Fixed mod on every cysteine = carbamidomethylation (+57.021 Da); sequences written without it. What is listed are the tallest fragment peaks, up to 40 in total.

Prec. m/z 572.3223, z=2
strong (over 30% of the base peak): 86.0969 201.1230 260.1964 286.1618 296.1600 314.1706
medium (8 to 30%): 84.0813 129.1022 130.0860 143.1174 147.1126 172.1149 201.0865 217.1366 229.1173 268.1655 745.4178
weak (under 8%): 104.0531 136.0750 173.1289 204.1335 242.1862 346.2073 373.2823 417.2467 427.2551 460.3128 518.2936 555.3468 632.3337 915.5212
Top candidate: DIGIINTAGAAK - 99%
Modified residues: none | Formula: C49H86N14O17 | Precursor mass error: +0.4 ppm | Bond coverage: 7 of 11 | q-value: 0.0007 | Observed mass: 1142.630 Da | Residues whose order the peaks leave open: D1-I2, G3-I4, G9-A11
Peak annotations: y1 = 147.11, y4 = 346.21, y5 = 417.25, y6 = 518.29, y7 = 632.33, y8 = 745.42, y10 = 915.52, b2 = 229.12, y1-H2O = 129.10, y1-NH3 = 130.09, a2 = 201.12, immonium K-NH3 = 84.08, immonium L/I = 86.10

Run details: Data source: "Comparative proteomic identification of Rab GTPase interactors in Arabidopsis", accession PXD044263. The material is from Arabidopsis thaliana. Sample details: strain: Col-0; material: roots; treatment: naphthyl acetic acid; dose: 5 µM; time: 3 days after treatment (17 days growth); medium: 0.3x Murashige and Skoog, 1% sucrose, liquid; extract: anti-GFP co-immunoprecipitation of crosslinked microsomes. The proteins underwent trypsin digestion. Mass spectrometer used: Q Exactive.